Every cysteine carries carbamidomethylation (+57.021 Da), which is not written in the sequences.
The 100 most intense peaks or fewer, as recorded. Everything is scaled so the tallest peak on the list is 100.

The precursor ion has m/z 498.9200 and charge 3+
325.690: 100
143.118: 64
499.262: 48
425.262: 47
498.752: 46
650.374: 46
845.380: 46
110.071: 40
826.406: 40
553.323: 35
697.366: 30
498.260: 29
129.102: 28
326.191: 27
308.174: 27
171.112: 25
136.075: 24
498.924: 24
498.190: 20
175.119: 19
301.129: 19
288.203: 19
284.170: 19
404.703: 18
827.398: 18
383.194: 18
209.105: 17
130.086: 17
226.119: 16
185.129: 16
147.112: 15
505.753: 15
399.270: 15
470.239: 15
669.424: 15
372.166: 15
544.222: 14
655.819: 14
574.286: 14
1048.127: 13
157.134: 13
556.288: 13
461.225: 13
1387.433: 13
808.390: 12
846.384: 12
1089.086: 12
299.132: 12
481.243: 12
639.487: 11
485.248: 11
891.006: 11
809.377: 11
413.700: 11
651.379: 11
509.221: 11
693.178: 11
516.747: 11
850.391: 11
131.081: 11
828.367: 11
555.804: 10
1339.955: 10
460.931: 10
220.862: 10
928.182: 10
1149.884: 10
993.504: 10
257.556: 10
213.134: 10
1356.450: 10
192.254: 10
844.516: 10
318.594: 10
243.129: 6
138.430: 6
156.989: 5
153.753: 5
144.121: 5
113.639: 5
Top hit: LAYHASSDPQHLR
Estimated confidence: confident
Calculated monoisotopic mass: 1493.7375 Da
Matched intensity: 45%
Bonds covered: 9 of 12
Interpreted peaks:
175.12: y1
288.20: y2
425.26: y3
213.13: y3^2
553.32: y4
650.37: y5
325.69: y5^2
470.24: y8^2
505.75: y9^2
574.29: y10^2
383.19: y10^3
655.82: y11^2
185.13: b2
485.25: b4
243.13: b4^2
556.29: b5
845.38: b8
461.23: y8-18^2
157.13: a2
498.92: precursor^3
209.11: HA internal
226.12: PQ internal
301.13: YH internal
372.17: AYH internal
110.07: imm(H)
136.08: imm(Y)
326.19: y5^2 iso1
651.38: y5 iso1
846.38: b8 iso1

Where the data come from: Conditions of this sample: run type: standard. These are HCD spectra. Origin: chemical peptide synthesis.